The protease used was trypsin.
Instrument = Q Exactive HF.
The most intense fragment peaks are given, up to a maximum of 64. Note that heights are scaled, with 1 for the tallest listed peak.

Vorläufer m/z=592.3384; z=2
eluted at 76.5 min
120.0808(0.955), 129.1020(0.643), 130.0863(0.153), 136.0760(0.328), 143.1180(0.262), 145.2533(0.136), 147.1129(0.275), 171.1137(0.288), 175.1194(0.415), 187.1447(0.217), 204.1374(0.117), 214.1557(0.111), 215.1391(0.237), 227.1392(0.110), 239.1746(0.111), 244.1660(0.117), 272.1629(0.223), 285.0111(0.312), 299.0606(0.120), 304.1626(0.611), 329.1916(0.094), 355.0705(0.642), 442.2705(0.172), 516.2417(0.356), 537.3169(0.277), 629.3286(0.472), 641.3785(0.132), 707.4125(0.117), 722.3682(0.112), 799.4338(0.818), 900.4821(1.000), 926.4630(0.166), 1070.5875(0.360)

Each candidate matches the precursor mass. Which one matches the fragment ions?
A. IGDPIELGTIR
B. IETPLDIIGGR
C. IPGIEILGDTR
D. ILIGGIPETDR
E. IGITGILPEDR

E, which is IGITGILPEDR.

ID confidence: confident
Fragment ions: y_1 at 175.1194 | y_4 at 516.2417 | y_5 at 629.3286 | y_7 at 799.4338 | y_8 at 900.4821 | y_10 at 1070.5875 | b_2 at 171.1137 | b_5 at 442.2705 | a_2 at 143.1180 | internal-GIT at 272.1629